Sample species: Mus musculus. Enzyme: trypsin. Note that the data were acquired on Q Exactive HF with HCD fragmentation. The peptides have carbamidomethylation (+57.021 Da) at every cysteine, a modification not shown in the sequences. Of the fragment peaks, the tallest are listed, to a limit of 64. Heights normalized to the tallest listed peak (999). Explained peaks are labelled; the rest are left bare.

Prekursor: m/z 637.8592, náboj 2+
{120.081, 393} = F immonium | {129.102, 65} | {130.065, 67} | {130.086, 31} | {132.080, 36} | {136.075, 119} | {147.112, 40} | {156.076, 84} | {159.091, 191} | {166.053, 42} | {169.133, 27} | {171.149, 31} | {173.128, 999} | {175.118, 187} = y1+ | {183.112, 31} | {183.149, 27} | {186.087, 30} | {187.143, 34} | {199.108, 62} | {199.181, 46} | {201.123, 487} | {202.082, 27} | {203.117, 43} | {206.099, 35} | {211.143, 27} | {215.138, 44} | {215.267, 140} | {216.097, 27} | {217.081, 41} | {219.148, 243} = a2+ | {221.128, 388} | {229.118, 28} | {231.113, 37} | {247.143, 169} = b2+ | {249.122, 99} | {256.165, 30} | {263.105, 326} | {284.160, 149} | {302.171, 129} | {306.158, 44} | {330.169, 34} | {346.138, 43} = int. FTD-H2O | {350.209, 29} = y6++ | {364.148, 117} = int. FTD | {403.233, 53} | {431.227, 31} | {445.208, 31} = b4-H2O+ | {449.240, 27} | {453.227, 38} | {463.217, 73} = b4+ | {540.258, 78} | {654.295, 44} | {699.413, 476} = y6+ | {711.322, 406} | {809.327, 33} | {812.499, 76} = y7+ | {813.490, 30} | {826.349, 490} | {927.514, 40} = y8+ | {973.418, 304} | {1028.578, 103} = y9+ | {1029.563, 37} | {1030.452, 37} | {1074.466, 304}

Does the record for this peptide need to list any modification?
No, none.

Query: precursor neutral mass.
1273.704 Da = 2 × (m/z − 1.00728).

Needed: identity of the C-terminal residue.
R = arginine.

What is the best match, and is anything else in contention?
VFTDIPISNIR, 0.99

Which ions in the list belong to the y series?
y1, y6, y7, y8 and y9.